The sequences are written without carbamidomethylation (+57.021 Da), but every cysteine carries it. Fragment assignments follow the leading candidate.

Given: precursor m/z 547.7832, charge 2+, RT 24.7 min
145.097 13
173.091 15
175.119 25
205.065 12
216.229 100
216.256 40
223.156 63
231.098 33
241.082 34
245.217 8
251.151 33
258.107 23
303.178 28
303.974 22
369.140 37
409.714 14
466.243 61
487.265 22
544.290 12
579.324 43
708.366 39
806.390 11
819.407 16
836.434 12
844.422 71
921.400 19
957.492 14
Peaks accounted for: 175.119 -> y1, 223.156 -> a2, 251.151 -> b2, 303.178 -> y3, 487.265 -> y5, 844.422 -> y8, 957.492 -> y9
Plausible peptides:
- HILEDSPAGR, 99%
Modifications: none
Elemental formula: C46H75N15O16
Monoisotopic mass: 1093.5516 Da
Precursor mass error: +0.2 ppm
Explained intensity: 31%
Bonds covered: 5 of 9
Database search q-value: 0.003
Source protein: Multiple PDZ domain protein isoform X1 (mpdz, A0AC58G1X8)
Position in protein: 1048-1057
Measured neutral mass: 1093.552 Da
Order taken from the database: L3-D5, S6-P7, A8-G9

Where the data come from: Taxon: Danio rerio. Sample conditions: material: photoreceptor outer segments (retina); genotype: wild type sibling; time: adult, 5 months; extract: sucrose gradient enriched outer segments. The proteins had been digested by trypsin. MS instrument: Q Exactive HF | fragmentation: HCD.